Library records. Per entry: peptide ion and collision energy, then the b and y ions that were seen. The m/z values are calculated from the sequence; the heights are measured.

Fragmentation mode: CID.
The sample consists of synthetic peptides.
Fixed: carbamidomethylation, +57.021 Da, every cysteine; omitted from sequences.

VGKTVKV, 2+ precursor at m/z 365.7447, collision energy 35
631.414  60 [y6];
613.403  32 [b6];
574.392  17 [y5];
485.308  35 [b5];
446.297  26 [y4];
386.240  7 [b4];
345.250  10 [y3];
316.211  100 [y6++];
307.205  68 [b6++];
287.700  26 [y5++];
285.192  10 [b3];
246.181  14 [y2];
243.158  4 [b5++];
157.097  9 [b2];
118.086  13 [y1]

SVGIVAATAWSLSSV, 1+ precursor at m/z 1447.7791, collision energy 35
1360.747  2 [y14];
1330.700  49 [b14];
1261.679  2 [y13];
1243.668  100 [b13];
1156.636  20 [b12];
1091.573  5 [y11];
1043.552  12 [b11];
956.520  13 [b10];
921.468  5 [y9];
770.441  17 [b9];
749.383  3 [y7];
598.356  6 [b7]

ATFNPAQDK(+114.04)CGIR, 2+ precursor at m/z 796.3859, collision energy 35
1419.680  1 [y11];
1417.653  12 [b12];
1272.611  4 [y10];
1247.547  5 [b10];
1158.568  100 [y9];
1087.517  9 [b9];
1061.516  12 [y8];
990.479  27 [y7];
862.420  35 [y6];
845.379  10 [b8];
760.867  13 [y12++];
747.393  34 [y5];
730.352  16 [b7];
710.344  31 [y11++];
709.330  4 [b12++];
652.788  1 [b11++];
636.809  49 [y10++];
624.277  6 [b10++];
602.293  5 [b6];
579.788  88 [y9++];
544.262  1 [b9++];
531.256  5 [b5];
505.255  12 [y4];
495.743  2 [y7++];
434.203  11 [b4];
345.224  9 [y3];
320.160  1 [b3];
288.203  1 [y2]

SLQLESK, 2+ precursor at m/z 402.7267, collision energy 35
658.341  4 [b6];
604.330  100 [y5];
571.309  5 [b5];
476.271  31 [y4];
442.266  3 [b4];
363.187  6 [y3];
359.211  3 [y6++];
329.182  7 [b3];
302.669  11 [y5++];
234.145  9 [y2];
201.123  31 [b2]

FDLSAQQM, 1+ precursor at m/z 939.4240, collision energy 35
792.356  36 [y7];
790.373  82 [b7];
677.329  28 [y6];
662.314  100 [b6];
564.245  23 [y5];
534.256  23 [b5];
477.213  15 [y4];
463.219  15 [b4];
406.175  46 [y3];
376.187  13 [b3];
278.117  8 [y2]

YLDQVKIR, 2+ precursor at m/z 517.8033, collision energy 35
871.536  8 [y7];
860.488  13 [b7];
758.452  100 [y6];
747.404  3 [b6];
643.425  21 [y5];
619.309  10 [b5];
520.240  2 [b4];
436.272  69 [y7++];
430.747  26 [b7++];
416.298  39 [y3];
392.182  21 [b3];
379.730  51 [y6++];
374.205  8 [b6++];
322.216  10 [y5++];
288.203  20 [y2];
277.155  23 [b2];
258.187  2 [y4++];
175.119  10 [y1]

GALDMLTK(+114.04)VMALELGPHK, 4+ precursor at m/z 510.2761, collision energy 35
775.940  1 [y13++];
719.398  1 [y12++];
668.874  1 [y11++];
637.346  100 [y16+++];
631.330  6 [b17+++];
601.301  2 [b6];
599.651  25 [y15+++];
561.309  6 [y14+++];
547.805  5 [y10++];
498.271  5 [y9++];
488.217  1 [b5];
479.934  7 [y12+++];
472.747  2 [b8++];
446.252  4 [y11+++];
432.751  3 [y8++];
397.232  1 [y7++]